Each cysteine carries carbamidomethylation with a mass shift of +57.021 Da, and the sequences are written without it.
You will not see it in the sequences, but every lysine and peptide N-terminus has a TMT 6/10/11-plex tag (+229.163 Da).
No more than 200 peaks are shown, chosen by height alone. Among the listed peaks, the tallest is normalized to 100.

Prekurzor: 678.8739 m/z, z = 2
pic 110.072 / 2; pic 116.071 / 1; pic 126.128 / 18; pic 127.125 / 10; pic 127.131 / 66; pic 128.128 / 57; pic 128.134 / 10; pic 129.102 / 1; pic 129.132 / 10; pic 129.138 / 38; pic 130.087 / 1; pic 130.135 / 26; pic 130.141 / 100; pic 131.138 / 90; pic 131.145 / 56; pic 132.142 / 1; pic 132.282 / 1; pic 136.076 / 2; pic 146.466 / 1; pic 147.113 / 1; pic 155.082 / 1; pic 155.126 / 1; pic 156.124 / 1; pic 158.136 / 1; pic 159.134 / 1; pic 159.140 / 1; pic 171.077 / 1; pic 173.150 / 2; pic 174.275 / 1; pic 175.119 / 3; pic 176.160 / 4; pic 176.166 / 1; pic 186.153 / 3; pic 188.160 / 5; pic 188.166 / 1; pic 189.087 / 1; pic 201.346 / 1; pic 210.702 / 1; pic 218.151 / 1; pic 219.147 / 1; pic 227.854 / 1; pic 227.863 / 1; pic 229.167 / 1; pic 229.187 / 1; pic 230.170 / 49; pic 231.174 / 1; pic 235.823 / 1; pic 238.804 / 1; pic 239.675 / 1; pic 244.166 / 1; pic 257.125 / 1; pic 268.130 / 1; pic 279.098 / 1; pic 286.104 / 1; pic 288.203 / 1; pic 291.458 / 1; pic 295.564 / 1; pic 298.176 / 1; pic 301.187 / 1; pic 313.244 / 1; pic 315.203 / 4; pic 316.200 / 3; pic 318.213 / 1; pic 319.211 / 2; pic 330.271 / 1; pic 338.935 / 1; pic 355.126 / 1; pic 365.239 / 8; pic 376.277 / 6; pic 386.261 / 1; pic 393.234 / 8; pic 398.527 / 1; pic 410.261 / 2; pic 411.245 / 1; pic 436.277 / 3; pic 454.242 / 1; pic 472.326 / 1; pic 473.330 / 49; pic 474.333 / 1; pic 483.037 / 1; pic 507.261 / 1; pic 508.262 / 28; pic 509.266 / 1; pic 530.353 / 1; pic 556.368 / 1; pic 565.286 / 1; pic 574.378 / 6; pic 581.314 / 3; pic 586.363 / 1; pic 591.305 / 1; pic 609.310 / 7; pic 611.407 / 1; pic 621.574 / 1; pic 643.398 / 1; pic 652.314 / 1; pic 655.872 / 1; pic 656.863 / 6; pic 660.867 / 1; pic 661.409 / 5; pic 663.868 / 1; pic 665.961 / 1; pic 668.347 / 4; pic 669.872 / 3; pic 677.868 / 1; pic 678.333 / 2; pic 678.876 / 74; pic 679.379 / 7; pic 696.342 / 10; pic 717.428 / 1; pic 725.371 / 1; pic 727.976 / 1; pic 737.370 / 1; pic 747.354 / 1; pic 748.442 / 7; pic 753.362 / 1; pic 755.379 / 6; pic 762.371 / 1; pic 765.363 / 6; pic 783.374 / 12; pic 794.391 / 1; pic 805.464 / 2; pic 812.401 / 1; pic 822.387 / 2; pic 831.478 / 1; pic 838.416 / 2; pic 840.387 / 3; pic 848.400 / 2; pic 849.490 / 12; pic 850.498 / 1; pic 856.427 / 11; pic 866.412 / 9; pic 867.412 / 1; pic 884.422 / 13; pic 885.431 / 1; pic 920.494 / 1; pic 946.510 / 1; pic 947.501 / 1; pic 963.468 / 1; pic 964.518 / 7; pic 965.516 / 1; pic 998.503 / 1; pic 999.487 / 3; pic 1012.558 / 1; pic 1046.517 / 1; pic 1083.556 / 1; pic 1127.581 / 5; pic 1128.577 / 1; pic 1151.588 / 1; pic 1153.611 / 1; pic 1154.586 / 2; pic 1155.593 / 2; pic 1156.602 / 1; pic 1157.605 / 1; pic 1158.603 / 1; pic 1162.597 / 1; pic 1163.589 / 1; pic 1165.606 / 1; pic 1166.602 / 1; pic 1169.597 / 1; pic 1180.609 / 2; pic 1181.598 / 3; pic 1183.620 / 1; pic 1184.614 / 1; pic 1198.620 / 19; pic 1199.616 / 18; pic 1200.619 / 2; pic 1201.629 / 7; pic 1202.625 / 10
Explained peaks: 376.277 (y1 +K); 473.330 (y2 +P); 574.378 (y3 +T); 661.409 (y4 +S); 748.442 (y5 +S); 849.490 (y6 +T); 964.518 (y7 +D); 393.234 (b1 +Y); 508.262 (b2 +D); 609.310 (b3 +T); 696.342 (b4 +S); 783.374 (b5 +S); 884.422 (b6 +T); 556.368 (y3-H2O); 643.398 (y4-H2O); 831.478 (y6-H2O); 946.510 (y7-H2O); 591.305 (b3-H2O); 765.363 (b5-H2O); 866.412 (b6-H2O); 963.468 (b7-H2O); 365.239 (a1); 581.314 (a3); 668.347 (a4); 755.379 (a5); 856.427 (a6); 669.872 (precursor-H2O++); 678.876 (precursor++); 171.077 (TS-H2O internal); 189.087 (TS internal); 136.076 (imm. Y); 230.170 (whole tag); 126.128 (tag reporter); 127.125 (tag reporter); 127.131 (tag reporter); 128.128 (tag reporter); 128.134 (tag reporter); 129.132 (tag reporter); 129.138 (tag reporter); 130.135 (tag reporter); 130.141 (tag reporter); 131.138 (tag reporter); 131.145 (tag reporter); 132.142 (tag reporter M+1); 231.174 (whole tag M+1); 474.333 (y2 M+1); 509.266 (b2 M+1); 679.379 (precursor++ M+1); 850.498 (y6 M+1); 867.412 (b6-H2O M+1); 885.431 (b6 M+1); 965.516 (y7 M+1)
Assignment: YDTSSTPK
Conf.: 99%
Modified residues: only the fixed ones | Formula: C54[13C]8H99N11[15N]2O20 | Backbone bonds with an ion: 7 of 7 | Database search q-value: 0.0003 | Source protein: glutaminase (Gls, Q1RL13) | Taxon: Drosophila melanogaster | Precursor neutral mass: 1355.733 Da | Cleavage: one end was not made by the enzyme | Order not shown by the fragments: none

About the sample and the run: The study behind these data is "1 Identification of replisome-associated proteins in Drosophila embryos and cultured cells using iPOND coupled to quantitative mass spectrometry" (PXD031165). Sample origin: Drosophila melanogaster. Proteins were cut into peptides with trypsin. For these spectra the fragmentation method was HCD.